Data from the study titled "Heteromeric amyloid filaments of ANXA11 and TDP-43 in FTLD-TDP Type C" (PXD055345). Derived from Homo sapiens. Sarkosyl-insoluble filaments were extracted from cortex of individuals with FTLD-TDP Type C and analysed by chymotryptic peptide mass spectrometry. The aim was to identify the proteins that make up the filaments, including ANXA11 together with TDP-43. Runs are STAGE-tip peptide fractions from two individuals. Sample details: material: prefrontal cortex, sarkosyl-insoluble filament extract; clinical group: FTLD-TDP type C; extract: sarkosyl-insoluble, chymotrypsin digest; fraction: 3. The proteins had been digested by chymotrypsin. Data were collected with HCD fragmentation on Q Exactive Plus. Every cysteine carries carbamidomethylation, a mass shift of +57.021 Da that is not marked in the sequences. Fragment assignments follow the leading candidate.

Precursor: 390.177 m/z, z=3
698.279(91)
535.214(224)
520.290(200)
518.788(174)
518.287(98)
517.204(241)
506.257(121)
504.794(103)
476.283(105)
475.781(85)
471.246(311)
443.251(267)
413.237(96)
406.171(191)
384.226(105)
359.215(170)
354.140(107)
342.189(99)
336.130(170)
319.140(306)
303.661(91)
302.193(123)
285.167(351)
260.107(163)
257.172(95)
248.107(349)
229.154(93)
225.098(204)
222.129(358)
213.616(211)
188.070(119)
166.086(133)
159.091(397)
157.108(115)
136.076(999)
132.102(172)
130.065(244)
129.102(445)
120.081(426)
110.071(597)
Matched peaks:
319.14,y2 +HY
406.17,y3 +S
535.21,y4 +E
698.28,y5 +Y
285.17,b2 +RQ
471.25,b3 +W
517.20,y4-H2O
257.17,a2
443.25,a3
225.10,internal SH
336.13,internal ESH-H2O
354.14,internal ESH
110.07,immonium H
136.08,immonium Y
159.09,immonium W
Peptide matches:
- RQWYESHY (99%)
PTMs: none
Theoretical neutral mass: 1167.5098 Da
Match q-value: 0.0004
From protein: Small ribosomal subunit protein eS8 (RPS8, P62241)
Residues: 110-117
Protein's organism: Homo sapiens
Measured neutral mass: 1167.509 Da